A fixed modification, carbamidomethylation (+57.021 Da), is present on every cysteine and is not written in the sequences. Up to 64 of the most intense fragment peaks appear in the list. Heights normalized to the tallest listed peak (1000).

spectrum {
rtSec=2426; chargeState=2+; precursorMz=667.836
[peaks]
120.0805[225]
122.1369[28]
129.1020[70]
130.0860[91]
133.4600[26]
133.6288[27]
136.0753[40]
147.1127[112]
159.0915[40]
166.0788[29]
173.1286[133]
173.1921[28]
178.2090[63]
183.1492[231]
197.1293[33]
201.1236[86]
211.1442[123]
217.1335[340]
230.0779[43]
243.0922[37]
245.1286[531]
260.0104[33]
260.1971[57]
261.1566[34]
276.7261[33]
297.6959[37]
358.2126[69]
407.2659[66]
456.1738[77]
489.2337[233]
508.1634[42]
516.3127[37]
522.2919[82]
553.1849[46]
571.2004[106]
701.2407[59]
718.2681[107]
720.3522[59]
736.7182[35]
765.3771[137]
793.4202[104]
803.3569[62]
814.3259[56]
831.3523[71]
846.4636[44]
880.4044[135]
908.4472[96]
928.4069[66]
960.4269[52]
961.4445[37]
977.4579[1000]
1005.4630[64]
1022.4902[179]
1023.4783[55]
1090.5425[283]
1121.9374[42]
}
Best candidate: FPLPDNEDFIK
Reliability: secure, 99%
Mods: none | Elemental formula: C63H91N13O19 | Calculated monoisotopic mass: 1333.6554 Da | Share of listed intensity explained: 70% | From protein: VWFA domain-containing protein (Fjoh_2058, A5FI82) | Taxon: Flavobacterium johnsoniae | Measured neutral mass: 1333.657 Da | Order not fixed by the main ion series: F1-P2, N6-E7
Labelled peaks:
m/z 147.1127: y1
m/z 260.1971: y2
m/z 407.2659: y3
m/z 522.2919: y4
m/z 765.3771: y6
m/z 880.4044: y7
m/z 977.4579: y8
m/z 489.2337: y8 2+
m/z 1090.5425: y9
m/z 245.1286: b2
m/z 358.2126: b3
m/z 928.4069: b8
m/z 129.1020: y1-H2O
m/z 130.0860: y1-NH3
m/z 960.4269: y8-NH3
m/z 217.1335: a2
m/z 183.1492: internal PL-CO
m/z 211.1442: internal PL
m/z 230.0779: internal DN
m/z 456.1738: internal PDNE
m/z 571.2004: internal PDNED
m/z 718.2681: internal PDNEDF
m/z 120.0805: immonium F

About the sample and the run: The sample material stems from Flavobacterium johnsoniae UW101. The sample: strain: UW101; extract: SDS-PAGE gel bands, trypsin digest. The protein sample was treated with trypsin for digestion. Acquisition was done on Orbitrap Fusion Lumos.